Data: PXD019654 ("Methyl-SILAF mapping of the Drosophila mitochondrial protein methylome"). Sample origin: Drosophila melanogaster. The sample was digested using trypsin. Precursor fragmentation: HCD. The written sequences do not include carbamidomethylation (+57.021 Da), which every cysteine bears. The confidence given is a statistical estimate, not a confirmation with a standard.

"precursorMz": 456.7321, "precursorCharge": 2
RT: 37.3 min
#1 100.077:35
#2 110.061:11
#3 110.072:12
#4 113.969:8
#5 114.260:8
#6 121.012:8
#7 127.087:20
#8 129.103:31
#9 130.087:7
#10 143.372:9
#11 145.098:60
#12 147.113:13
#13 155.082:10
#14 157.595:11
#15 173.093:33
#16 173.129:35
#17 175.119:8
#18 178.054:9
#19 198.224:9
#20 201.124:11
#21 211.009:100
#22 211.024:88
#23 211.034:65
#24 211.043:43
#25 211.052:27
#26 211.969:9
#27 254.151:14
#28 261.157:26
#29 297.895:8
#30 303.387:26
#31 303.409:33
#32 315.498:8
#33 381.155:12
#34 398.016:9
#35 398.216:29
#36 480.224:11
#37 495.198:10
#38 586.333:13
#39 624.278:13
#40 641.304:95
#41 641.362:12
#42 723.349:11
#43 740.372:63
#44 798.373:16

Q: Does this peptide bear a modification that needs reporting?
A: Modifications to report: none.

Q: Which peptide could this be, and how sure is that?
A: ATVNEHNK
Probability: 99%

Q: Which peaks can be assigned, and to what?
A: Imm-H at 110.072, y1-H2O at 129.103, y1-NH3 at 130.087, a2 at 145.098, y1 at 147.113, b2-H2O at 155.082, b2 at 173.093, b3-H2O at 254.151, y2 at 261.157, internal NEH at 381.155, y3 at 398.216, internal VNEH at 480.224, internal NEHN at 495.198, y5-NH3 at 624.278, y5 at 641.304, y6-NH3 at 723.349, y6 at 740.372

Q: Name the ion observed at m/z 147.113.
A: The signal at m/z 147.113 corresponds to y1, namely the last residue (K), charge 1+.

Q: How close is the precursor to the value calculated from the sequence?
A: Using the theoretical m/z of 456.7303, one obtains an error of +3.9 ppm.

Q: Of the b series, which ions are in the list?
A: b2.